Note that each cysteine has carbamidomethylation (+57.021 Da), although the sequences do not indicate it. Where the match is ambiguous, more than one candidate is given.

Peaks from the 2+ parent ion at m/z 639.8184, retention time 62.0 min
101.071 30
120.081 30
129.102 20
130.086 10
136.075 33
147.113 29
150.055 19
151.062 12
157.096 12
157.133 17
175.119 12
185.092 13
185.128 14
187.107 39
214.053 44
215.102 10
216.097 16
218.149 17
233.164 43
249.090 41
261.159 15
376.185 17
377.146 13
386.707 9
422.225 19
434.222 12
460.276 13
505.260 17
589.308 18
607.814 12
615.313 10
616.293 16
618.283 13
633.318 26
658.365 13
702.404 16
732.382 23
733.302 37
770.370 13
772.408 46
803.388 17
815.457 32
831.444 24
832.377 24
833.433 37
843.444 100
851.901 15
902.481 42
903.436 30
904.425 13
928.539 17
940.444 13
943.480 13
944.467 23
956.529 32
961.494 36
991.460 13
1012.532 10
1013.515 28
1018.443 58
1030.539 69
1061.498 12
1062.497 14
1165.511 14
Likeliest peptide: TM(ox)QAELEALEK, probability 0.99
Molecular formula: C53H91N13O21S | Precursor mass error: +3.9 ppm | Explained intensity: 25% | Bonds covered: 6 of 10
Peak assignments: 101.07: imm Q, 129.10: y1-H2O, 130.09: y1-NH3, 147.11: y1, 185.09: b2-CH4SO, 249.09: b2, 377.15: b3, 460.28: y4, 607.81: parent-CH4SO^2, 702.40: y6, 831.44: y7, 902.48: y8, 1012.53: y9-H2O, 1013.52: y9-NH3, 1030.54: y9
Likely co-fragmented peptide: RPIYAGNAIQTVQATDAK [z=3] - 218.15: y2, 434.22: y4, 505.26: y5, 633.32: y6, 658.37: b6, 732.38: y7, 772.41: b7, 833.43: y8, 843.44: b8, 956.53: b9, 961.49: y9

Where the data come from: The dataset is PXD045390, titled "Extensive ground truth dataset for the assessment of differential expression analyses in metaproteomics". A ground-truth metaproteomics dataset built to benchmark statistical methods for differential protein abundance. Six microbes were grown in biological quadruplicate under one or two conditions (temperature, light, medium, or closely related strains) and their peptides were mixed at defined ratios into three background matrices (mouse feces, sterile corn root, gnotobiotic mouse feces), giving 13 mixes of different complexity in quadruplicate; pure cultures were also measured. Peptides were produced with trypsin as the protease. Mass spectrometer Orbitrap Exploris 480, fragmentation HCD.